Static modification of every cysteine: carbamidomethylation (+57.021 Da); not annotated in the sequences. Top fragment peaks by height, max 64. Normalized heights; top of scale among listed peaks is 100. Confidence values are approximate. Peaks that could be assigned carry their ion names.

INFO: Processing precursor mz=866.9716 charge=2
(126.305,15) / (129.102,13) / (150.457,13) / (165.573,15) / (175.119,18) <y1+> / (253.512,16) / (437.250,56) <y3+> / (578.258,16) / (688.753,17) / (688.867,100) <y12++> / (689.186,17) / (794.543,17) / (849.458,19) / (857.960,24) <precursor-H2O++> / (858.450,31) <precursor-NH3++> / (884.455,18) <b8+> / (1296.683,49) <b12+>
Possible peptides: {"KIDAANRDLALDYVR": "90%"}
Mods: none; Elemental formula: C75H125N23O24; Theoretical neutral mass: 1731.9268 Da; Precursor error: +1.1 ppm; Explained intensity: 65%; Backbone bonds with an ion: 4 of 14; Observed mass: 1731.929 Da; Order not shown by the fragments: K1-D3, A4-D8, L9-D12, Y13-V14

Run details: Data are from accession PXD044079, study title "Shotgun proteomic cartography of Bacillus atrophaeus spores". Sampled organism(s): Bacillus atrophaeus ATCC 9372. Sample conditions: strain: ATCC 9372; material: spores; extract: SDS-PAGE single band, trypsin digest. The protease used was trypsin. Acquired on Q Exactive HF.